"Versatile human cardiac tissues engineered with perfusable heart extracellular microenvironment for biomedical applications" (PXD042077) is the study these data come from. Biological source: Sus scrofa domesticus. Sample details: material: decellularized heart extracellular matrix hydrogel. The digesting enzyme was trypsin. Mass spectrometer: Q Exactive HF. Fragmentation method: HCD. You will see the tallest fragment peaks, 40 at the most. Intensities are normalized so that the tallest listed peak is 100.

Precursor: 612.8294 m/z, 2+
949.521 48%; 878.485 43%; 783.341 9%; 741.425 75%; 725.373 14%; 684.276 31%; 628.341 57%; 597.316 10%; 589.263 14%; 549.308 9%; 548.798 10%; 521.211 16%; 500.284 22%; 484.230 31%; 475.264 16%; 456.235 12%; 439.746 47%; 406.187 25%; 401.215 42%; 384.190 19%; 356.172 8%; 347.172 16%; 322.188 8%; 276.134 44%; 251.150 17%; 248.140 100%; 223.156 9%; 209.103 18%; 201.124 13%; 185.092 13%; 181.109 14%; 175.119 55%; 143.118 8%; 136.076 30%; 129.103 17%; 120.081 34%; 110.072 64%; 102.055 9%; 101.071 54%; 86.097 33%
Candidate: [Carbamidomethyl]-AFAHLQVPER (very likely, 90%)
Formula: C55H85N17O15 | Calculated monoisotopic mass: 1223.6411 Da | Mass error: +2.6 ppm
Assigned peaks:
| m/z | ion |
|---|---|
| 86.097 | imm. L/I |
| 101.071 | a1 |
| 102.055 | imm. E |
| 110.072 | imm. H |
| 120.081 | imm. F |
| 175.119 | y1 |
| 181.109 | internal AH-CO |
| 209.103 | internal AH |
| 223.156 | internal HL-CO |
| 248.140 | a2 |
| 251.150 | internal HL |
| 276.134 | b2 |
| 322.188 | internal AHL |
| 347.172 | b3 |
| 356.172 | internal FAH |
| 384.190 | y3-NH3 |
| 401.215 | y3 |
| 439.746 | y7²⁺ |
| 456.235 | a4 |
| 475.264 | y8²⁺ |
| 484.230 | b4 |
| 500.284 | y4 |
| 548.798 | y9²⁺ |
| 597.316 | b5 |
| 628.341 | y5 |
| 725.373 | b6 |
| 741.425 | y6 |
| 878.485 | y7 |
| 949.521 | y8 |